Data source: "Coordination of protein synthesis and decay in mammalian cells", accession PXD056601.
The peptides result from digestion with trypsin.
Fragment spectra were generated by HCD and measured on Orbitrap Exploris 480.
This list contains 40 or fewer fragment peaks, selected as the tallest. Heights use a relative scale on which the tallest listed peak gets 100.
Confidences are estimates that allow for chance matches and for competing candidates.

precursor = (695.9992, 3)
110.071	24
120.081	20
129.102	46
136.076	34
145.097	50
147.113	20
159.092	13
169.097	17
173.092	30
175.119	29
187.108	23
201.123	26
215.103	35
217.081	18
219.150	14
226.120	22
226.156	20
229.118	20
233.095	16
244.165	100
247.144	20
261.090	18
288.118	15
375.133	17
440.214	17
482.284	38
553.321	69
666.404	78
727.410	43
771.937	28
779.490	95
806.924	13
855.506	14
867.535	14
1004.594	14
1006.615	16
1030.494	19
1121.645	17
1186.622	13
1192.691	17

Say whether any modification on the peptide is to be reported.
The answer is yes: carbamidomethylation on C4.

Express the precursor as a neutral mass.
Applying (m/z − 1.00728) × 3 yields 2084.976 Da.

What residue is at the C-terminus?
Arginine, R.

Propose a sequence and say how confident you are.
TADC(cam)ETSEADNILLAGHLR
Assignment confidence: almost certain

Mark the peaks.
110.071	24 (imm(H))
120.081	20 (none)
129.102	46 (none)
136.076	34 (none)
145.097	50 (a2)
147.113	20 (none)
159.092	13 (none)
169.097	17 (none)
173.092	30 (b2)
175.119	29 (y1)
187.108	23 (none)
201.123	26 (none)
215.103	35 (none)
217.081	18 (int SE)
219.150	14 (none)
226.120	22 (none)
226.156	20 (none)
229.118	20 (none)
233.095	16 (none)
244.165	100 (none)
247.144	20 (none)
261.090	18 (none)
288.118	15 (b3)
375.133	17 (none)
440.214	17 (none)
482.284	38 (y4)
553.321	69 (y5)
666.404	78 (y6)
727.410	43 (none)
771.937	28 (none)
779.490	95 (y7)
806.924	13 (none)
855.506	14 (none)
867.535	14 (none)
1004.594	14 (none)
1006.615	16 (y9)
1030.494	19 (none)
1121.645	17 (y10)
1186.622	13 (none)
1192.691	17 (y11)

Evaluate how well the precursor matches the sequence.
Computed m/z 696.0005, giving -1.9 ppm error.